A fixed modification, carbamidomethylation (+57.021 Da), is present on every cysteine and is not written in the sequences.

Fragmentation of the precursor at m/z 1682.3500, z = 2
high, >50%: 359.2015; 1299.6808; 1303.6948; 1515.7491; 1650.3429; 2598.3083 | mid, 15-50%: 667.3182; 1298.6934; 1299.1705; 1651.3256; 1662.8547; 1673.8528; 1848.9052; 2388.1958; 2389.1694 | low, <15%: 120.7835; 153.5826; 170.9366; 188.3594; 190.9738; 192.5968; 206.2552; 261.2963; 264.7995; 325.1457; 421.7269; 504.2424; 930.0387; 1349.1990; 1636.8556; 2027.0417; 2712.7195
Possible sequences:
1) M(ox)ITAAYVPLPTYHNLFPDSMTATQLLVPSR	90%
Error: -5.6 ppm
Bond coverage: 9 of 29
Source protein: RNA-binding protein 39 (RBM39, Q14498)
Position in protein: 500-529
Precursor neutral mass: 3362.685 Da
Order not shown by the fragments: M1-A5, P8-L9, P10-Y12, H13-L15, P17-D18, S19-V27, P28-R30
Annotation: 359.2015 is y3 | 1303.6948 is y12 | 1515.7491 is y14 | 1662.8547 is y15 | 2027.0417 is y18 | 2388.1958 is y21 | 2598.3083 is y23 | 1299.6808 is y23^2+ | 1349.1990 is y24^2+ | 504.2424 is b5 | 667.3182 is b6 | 1848.9052 is b16 | 1650.3429 is parent-CH4SO^2+ | 1673.8528 is parent-NH3^2+

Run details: The sample was obtained from Homo sapiens. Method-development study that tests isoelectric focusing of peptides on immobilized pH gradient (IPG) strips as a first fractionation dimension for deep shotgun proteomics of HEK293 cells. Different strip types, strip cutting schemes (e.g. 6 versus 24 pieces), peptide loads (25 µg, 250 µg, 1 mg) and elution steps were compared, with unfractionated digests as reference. Sample details: run type: fraction series; strain: HEK293; material: cells; dose: 1 mg peptide; fraction: 04. Cleavage enzyme: trypsin. The technique used to fragment the peptides was HCD.